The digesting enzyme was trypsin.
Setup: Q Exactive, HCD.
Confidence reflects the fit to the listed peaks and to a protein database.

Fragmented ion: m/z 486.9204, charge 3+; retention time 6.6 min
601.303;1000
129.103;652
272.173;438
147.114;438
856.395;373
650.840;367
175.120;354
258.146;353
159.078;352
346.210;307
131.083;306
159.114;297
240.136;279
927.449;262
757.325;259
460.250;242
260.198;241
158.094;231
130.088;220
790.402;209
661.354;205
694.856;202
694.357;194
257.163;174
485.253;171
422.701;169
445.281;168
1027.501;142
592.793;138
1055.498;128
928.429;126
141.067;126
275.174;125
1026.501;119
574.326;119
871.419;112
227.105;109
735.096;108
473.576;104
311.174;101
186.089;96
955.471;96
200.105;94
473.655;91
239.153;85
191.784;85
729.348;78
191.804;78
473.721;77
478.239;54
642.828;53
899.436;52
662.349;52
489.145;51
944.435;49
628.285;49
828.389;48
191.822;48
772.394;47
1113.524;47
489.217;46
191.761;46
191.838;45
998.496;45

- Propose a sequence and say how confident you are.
  ASVGNREGNEVAQK - 99%

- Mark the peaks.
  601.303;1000 [y11(2+)]
129.103;652 [y1-H2O]
272.173;438 [unknown]
147.114;438 [y1]
856.395;373 [unknown]
650.840;367 [y12(2+)]
175.120;354 [unknown]
258.146;353 [b3]
159.078;352 [b2]
346.210;307 [y3]
131.083;306 [a2]
159.114;297 [unknown]
240.136;279 [b3-H2O]
927.449;262 [unknown]
757.325;259 [unknown]
460.250;242 [unknown]
260.198;241 [unknown]
158.094;231 [unknown]
130.088;220 [y1-NH3]
790.402;209 [unknown]
661.354;205 [unknown]
694.856;202 [y13(2+) isotope]
694.357;194 [y13(2+)]
257.163;174 [y2-H2O]
485.253;171 [unknown]
422.701;169 [unknown]
445.281;168 [y4]
1027.501;142 [unknown]
592.793;138 [b12(2+)]
1055.498;128 [unknown]
928.429;126 [unknown]
141.067;126 [b2-H2O]
275.174;125 [y2]
1026.501;119 [unknown]
574.326;119 [y5]
871.419;112 [unknown]
227.105;109 [unknown]
735.096;108 [unknown]
473.576;104 [unknown]
311.174;101 [unknown]
186.089;96 [unknown]
955.471;96 [unknown]
200.105;94 [unknown]
473.655;91 [unknown]
239.153;85 [unknown]
191.784;85 [unknown]
729.348;78 [unknown]
191.804;78 [unknown]
473.721;77 [unknown]
478.239;54 [unknown]
642.828;53 [unknown]
899.436;52 [unknown]
662.349;52 [unknown]
489.145;51 [unknown]
944.435;49 [unknown]
628.285;49 [unknown]
828.389;48 [unknown]
191.822;48 [unknown]
772.394;47 [unknown]
1113.524;47 [unknown]
489.217;46 [unknown]
191.761;46 [unknown]
191.838;45 [unknown]
998.496;45 [unknown]

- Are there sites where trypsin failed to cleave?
  1, namely after R6.

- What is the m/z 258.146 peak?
  Peak at m/z 258.146, assigned b3: the first 3 residues (ASV), charge 1+.

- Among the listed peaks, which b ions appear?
  b2, b3 and b12.

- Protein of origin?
  Structure-specific endonuclease subunit SLX4 (SLX4, Q8IY92), residues 1294 to 1307.